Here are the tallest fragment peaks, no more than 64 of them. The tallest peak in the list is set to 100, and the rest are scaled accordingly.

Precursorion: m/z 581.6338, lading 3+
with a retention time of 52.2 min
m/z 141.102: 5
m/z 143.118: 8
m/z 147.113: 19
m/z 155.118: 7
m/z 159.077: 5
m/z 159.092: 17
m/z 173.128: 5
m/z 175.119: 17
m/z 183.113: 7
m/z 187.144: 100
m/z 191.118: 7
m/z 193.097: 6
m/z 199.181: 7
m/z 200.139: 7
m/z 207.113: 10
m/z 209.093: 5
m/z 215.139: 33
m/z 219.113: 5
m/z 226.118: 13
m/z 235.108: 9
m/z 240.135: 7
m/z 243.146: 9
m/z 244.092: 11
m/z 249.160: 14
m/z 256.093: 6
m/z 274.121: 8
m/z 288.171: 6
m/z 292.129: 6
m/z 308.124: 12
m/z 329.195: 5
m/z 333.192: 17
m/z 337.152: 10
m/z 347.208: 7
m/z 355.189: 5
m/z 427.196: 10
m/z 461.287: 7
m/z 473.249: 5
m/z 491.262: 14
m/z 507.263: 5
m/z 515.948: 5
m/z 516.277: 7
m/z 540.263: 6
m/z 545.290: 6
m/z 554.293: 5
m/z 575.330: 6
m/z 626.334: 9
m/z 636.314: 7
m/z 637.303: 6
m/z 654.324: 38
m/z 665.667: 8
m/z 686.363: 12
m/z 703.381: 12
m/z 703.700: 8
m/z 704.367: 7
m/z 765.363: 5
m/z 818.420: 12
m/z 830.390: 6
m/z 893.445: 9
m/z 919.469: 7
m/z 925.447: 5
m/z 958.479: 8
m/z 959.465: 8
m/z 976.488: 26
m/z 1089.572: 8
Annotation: 147.11 y1; 333.19 y2; 461.29 y3; 575.33 y4; 288.17 y4 2+; 703.38 y5; 818.42 y6; 919.47 y7; 976.49 y8; 1089.57 y9; 545.29 y9 2+; 200.14 b2; 347.21 b3; 491.26 b5; 654.32 b6; 686.36 y5-NH3; 958.48 y8-H2O; 959.47 y8-NH3; 183.11 b2-NH3; 329.20 b3-H2O; 473.25 b5-H2O; 636.31 b6-H2O; 637.30 b6-NH3; 626.33 a6; 274.12 internal-FSG-H2O; 292.13 internal-FSG; 308.12 internal-SGY; 159.09 imm(W)
Peptide: KAFSGYLGTDQNKWK (near certain)
Modifications: none
Formula: C80H119N21O23
Calculated monoisotopic mass: 1741.8788 Da
Matched intensity: 43%
Backbone bonds with an ion: 12 of 14
Stretches of unproven order: K1-A2, S4-G5

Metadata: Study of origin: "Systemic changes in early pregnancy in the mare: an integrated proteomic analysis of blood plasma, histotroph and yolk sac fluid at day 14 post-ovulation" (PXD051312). Taxon: Equus caballus. The proteins underwent trypsin digestion. Fragmentation technique: HCD.